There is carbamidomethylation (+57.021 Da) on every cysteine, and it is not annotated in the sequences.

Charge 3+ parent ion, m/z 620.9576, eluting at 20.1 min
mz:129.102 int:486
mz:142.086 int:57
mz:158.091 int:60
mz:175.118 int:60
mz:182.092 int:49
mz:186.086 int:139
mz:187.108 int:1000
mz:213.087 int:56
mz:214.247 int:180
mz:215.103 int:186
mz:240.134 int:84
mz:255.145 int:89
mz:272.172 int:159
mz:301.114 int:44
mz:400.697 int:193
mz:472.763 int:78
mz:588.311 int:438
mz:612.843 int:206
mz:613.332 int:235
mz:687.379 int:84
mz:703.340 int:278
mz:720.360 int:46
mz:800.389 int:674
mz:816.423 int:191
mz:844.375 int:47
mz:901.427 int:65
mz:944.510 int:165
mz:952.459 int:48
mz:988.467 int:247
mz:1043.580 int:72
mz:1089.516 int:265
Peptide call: DVNADEKTSTPDSTQPR, 99%
Mods: none; Formula: C74H121N23O33; Monoisotopic mass: 1859.8497 Da; Mass error: +0.7 ppm; Backbone bonds with an ion: 9 of 16; Source protein: Uncharacterized protein (DPMN_186670, A0A9D4DQ24); Protein positions: 605-621; Taxon: Dreissena polymorpha; Neutral mass: 1859.851 Da
Fragment assignments: 187.108 [a2] | 800.389 [y7] | 588.311 [y5] | 703.340 [y6] | 1089.516 [y10] | 988.467 [y9] | 400.697 [y7(2+)] | 215.103 [b2] | 272.172 [y2] | 186.086 [int(NA)] | 255.145 [y2-NH3] | 901.427 [y8] | 158.091 [y1-NH3] | 175.118 [y1] | 213.087 [int(PD)] | 301.114 [int(NAD)]

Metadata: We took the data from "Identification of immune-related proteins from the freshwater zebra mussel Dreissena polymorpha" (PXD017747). The sample was obtained from Dreissena polymorpha. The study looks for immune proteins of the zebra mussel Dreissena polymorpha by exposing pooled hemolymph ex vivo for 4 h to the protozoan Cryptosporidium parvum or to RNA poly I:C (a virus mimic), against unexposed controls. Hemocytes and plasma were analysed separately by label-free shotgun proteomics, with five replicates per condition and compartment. Proteolysis was carried out with trypsin. Instrument used: Q Exactive HF.